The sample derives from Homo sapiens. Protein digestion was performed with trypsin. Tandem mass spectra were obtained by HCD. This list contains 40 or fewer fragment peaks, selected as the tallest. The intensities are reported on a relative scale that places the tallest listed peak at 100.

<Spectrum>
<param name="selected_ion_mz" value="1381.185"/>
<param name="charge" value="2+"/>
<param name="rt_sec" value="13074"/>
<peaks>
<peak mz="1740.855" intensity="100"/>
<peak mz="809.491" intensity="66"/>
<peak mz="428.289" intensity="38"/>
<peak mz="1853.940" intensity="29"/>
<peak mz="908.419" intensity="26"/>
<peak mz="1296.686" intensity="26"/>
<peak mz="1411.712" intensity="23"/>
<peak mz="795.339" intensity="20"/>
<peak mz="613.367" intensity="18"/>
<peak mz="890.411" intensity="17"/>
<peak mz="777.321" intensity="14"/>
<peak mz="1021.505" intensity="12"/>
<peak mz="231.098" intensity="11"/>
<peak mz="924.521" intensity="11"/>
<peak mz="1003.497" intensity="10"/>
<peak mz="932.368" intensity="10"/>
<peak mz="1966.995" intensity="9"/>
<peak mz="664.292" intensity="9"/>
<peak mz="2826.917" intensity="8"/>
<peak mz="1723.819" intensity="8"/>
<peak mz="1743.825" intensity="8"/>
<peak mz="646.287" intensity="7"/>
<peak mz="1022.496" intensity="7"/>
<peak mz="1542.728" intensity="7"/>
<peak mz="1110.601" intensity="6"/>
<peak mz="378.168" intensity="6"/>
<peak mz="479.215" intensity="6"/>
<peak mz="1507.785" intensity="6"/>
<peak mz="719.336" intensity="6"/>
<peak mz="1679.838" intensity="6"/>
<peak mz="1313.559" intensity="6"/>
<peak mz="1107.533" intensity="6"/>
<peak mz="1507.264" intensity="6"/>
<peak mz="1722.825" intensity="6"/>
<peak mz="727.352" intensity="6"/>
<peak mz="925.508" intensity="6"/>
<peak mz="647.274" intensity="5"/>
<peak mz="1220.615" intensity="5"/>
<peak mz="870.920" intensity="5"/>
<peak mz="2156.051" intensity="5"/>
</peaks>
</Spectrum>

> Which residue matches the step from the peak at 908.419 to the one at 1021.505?
Observed difference: 113.086. Matching residue: leucine or isoleucine (L/I). Residue mass: 113.084.

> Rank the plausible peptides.
  TEFTQGMILPTMN[Deamidated]GESVDPVGQPALK, 99%

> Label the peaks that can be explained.
m/z 1740.86: y17
m/z 809.49: y8
m/z 428.29: y4
m/z 1853.94: y18
m/z 908.42: b8
m/z 1296.69: y13
m/z 1411.71: y14
m/z 795.34: b7
m/z 613.37: y6
m/z 890.41: b8-H2O
m/z 777.32: b7-H2O
m/z 1021.51: b9
m/z 231.10: b2
m/z 924.52: y9
m/z 1003.50: b9-H2O
m/z 664.29: b6
m/z 1723.82: y17-NH3
m/z 646.29: b6-H2O
m/z 378.17: b3
m/z 479.22: b4
m/z 1722.83: y17-H2O
m/z 647.27: b6-NH3
m/z 870.92: y17++

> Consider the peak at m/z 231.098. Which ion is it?
m/z 231.098 represents b2, namely the first 2 residues (TE), charge 1+.

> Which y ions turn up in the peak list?
y4, y6, y8, y9, y13, y14, y17 and y18.

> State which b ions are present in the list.
b2, b3, b4, b6, b7, b8 and b9.